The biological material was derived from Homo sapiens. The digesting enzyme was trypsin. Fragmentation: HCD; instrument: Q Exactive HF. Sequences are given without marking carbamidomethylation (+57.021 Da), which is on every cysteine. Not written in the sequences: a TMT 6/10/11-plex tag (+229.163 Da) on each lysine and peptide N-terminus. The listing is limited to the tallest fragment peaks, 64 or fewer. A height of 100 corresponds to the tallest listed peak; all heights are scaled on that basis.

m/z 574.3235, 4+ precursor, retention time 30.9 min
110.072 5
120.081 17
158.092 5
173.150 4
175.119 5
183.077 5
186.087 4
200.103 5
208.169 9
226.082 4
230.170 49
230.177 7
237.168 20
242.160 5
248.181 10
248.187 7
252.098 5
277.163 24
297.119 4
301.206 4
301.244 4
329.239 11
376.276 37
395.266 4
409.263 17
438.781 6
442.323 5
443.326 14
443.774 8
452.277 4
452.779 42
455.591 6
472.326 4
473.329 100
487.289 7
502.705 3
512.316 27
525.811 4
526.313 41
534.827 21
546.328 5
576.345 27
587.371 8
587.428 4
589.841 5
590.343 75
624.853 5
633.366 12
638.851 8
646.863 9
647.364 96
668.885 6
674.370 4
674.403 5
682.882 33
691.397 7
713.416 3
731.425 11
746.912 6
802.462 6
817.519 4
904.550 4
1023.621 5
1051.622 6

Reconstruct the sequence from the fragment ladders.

Precursor at m/z 574.3235 and 4+, hence neutral mass 2293.265 Da.

Take water plus a proton (19.018) as the start and read the y series from the C-terminus:
y1 376.276: +357.258 = K(+229.16)
y2 473.329: +97.053 = P
y3 587.371: +114.042 = N
y4 674.403: +87.032 = S
y5 731.425: +57.022 = G
y6 802.462: +71.037 = A
From the last y ion up to MH+: 1491.81 = unidentified residues

The b series goes from the N-terminus, and its starting value is a proton (1.007):
b1 587.428: +586.421 = K(+229.16) with the terminal +229.16
b3 817.519: +230.091 = tentatively E + T, or M + V, order unknown
b4 904.550: +87.031 = S
b5 1051.622: +147.072 = F

Joining the ladders at b 1051.622 and y 802.462: 441.20 = unidentified residues

Together the steps give K[gap 230.091]SF[gap 441.20]AGSNPK, with each open stretch written as its mass.

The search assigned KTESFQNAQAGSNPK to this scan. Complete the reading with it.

Gap 230.091 -> TE (230.090)
Gap 441.20 -> QNAQ (441.197)
Total: 2293.263 Da calculated, 2293.265 Da from the precursor.

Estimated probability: 0.99
Marked peaks:
* 120.081 = imm F
* 158.092 = NA-CO internal
* 186.087 = NA internal
* 200.103 = AQ internal
* 230.170 = tag ion
* 237.168 = y2²⁺
* 376.276 = y1
* 409.263 = b3²⁺
* 443.774 = b4-H2O²⁺
* 452.779 = b4²⁺
* 473.329 = y2
* 526.313 = b5²⁺
* 587.371 = y3
* 587.428 = b1
* 590.343 = b6²⁺
* 638.851 = b7-NH3²⁺
* 647.364 = b7²⁺
* 674.370 = b8-NH3²⁺
* 674.403 = y4
* 682.882 = b8²⁺
* 713.416 = y5-H2O
* 731.425 = y5
* 746.912 = b9²⁺
* 802.462 = y6
* 817.519 = b3
* 904.550 = b4
* 1023.621 = a5
* 1051.622 = b5